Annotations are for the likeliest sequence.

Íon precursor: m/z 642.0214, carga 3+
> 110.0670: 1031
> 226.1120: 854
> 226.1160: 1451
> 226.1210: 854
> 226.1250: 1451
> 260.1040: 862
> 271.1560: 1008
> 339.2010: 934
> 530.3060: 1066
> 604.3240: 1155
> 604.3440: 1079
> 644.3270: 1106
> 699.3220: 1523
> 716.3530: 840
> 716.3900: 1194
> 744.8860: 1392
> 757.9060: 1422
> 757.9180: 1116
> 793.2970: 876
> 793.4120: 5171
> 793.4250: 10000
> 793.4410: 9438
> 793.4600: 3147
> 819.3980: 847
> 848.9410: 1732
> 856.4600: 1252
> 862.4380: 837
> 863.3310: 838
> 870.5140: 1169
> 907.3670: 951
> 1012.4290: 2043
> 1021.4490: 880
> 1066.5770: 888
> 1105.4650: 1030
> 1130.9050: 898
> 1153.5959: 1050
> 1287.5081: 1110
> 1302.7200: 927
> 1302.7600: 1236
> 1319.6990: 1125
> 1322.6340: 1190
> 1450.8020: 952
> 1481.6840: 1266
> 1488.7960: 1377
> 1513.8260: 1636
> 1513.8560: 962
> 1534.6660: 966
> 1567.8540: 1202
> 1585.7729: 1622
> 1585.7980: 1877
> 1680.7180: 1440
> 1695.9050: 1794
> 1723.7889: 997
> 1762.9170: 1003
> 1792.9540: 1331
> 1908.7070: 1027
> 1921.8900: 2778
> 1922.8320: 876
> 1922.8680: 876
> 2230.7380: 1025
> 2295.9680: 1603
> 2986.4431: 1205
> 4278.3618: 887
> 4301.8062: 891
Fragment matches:
mz,ion
530.3060,y5+
1302.7200,y12+
716.3900,y13++
1488.7960,y14+
744.8860,y14++
1585.7980,y15+
793.4250,y15++
339.2010,b3+
644.3270,y6-NH3+
870.5140,y8-NH3+
1567.8540,y15-H2O+
1695.9050,y16-H2O+
848.9410,y16-NH3++
1792.9540,y17-H2O+
604.3240,b6-H2O+
Peptide matches:
1) LPQPGETSNLIIMRGARA - 0.90
Modifications: none; Precursor error: +3.3 ppm; Bonds covered: 5 of 17; Taxon: Homo sapiens; Stretches of unproven order: L1-Q3, T7-M13, R14-A18

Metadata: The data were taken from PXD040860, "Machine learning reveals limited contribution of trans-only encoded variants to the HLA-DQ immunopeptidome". The specimen is from Homo sapiens. Protease digestion: not performed. Data acquired on TripleTOF 5600.